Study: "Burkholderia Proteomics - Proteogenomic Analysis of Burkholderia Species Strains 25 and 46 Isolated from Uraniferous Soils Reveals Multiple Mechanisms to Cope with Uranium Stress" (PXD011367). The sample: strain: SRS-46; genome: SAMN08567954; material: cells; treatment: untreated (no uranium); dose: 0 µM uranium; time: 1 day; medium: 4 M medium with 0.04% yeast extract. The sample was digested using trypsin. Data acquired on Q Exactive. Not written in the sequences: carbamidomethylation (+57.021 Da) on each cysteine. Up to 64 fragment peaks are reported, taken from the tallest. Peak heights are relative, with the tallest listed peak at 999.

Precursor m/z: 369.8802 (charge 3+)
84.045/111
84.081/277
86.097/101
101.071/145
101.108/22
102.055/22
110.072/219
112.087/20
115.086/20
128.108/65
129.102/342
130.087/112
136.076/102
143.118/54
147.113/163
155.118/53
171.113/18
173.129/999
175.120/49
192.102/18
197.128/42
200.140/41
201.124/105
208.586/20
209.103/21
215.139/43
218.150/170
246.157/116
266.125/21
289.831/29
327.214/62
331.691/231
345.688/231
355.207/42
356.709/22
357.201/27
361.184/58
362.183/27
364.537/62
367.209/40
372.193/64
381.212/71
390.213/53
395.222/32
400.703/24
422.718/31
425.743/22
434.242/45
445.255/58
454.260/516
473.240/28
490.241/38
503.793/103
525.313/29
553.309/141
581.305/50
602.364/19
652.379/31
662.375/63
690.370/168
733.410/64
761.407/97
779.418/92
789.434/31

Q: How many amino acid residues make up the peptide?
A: It has 10 residues.

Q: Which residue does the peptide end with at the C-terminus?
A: That is lysine (K).

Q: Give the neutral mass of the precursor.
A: From (m/z − 1.00728) × 3 we get 1106.619 Da.

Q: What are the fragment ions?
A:
  84.045 E-18 immonium
  84.081 K-17 immonium
  86.097 L/I immonium
  101.108 K immonium
  102.055 E immonium
  110.072 H immonium
  112.087 R-17 immonium
  129.102 y1-18
  130.087 y1-17
  143.118 internal GL-28
  147.113 y1
  171.113 internal GL
  173.129 a2
  200.140 y2-18
  201.124 b2
  209.103 internal HA
  218.150 y2
  327.214 internal GLR
  355.207 y3
  445.255 y8-18(2+)
  454.260 y8(2+)
  503.793 y9(2+)
  581.305 y5

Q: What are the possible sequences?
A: TVGLRPEHAK [secure, 99%]

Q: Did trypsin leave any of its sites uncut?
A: The peptide contains none.

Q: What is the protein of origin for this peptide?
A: Dipeptide ABC transporter ATP-binding protein (C5615_00795, A0A2S8J5L6, Burkholderia cepacia), residues 151 to 160 (other genes whose proteins hold it: 11).

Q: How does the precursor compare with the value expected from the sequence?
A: The calculated value is m/z 369.8805, and the resulting error is -0.8 ppm.